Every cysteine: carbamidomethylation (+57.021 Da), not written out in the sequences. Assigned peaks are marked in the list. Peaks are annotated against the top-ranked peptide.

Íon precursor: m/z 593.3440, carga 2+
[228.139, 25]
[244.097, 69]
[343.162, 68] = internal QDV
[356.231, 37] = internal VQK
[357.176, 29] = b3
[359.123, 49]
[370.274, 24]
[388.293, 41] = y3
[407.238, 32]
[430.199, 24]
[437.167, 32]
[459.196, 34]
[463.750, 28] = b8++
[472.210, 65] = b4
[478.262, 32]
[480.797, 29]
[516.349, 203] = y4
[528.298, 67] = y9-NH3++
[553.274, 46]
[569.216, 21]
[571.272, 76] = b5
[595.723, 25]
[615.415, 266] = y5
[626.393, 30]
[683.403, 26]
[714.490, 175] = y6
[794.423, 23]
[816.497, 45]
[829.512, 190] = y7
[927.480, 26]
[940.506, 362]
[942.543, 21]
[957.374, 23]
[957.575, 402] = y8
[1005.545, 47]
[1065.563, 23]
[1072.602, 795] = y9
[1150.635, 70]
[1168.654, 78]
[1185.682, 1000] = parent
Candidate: LDQDVVQKLK (prob. 99%)
Monoisotopic mass: 1184.6765 Da
Precursor mass error: -2.6 ppm
Share of listed intensity explained: 74%
Bond coverage: 8 of 9
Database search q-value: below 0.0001
Protein match: Outer membrane receptor for ferrienterochelin and colicins (SAMN05444388_103236, A0A1M5KW87)
Residues: 281-290
Taxon: Flavobacterium johnsoniae
Precursor neutral mass: 1184.673 Da
Stretches of unproven order: L9-K10

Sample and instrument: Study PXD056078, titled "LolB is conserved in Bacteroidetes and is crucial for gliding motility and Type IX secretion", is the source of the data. Organism: Flavobacterium johnsoniae. The protein sample was treated with trypsin for digestion. The experiment used timsTOF Pro as its mass spectrometer.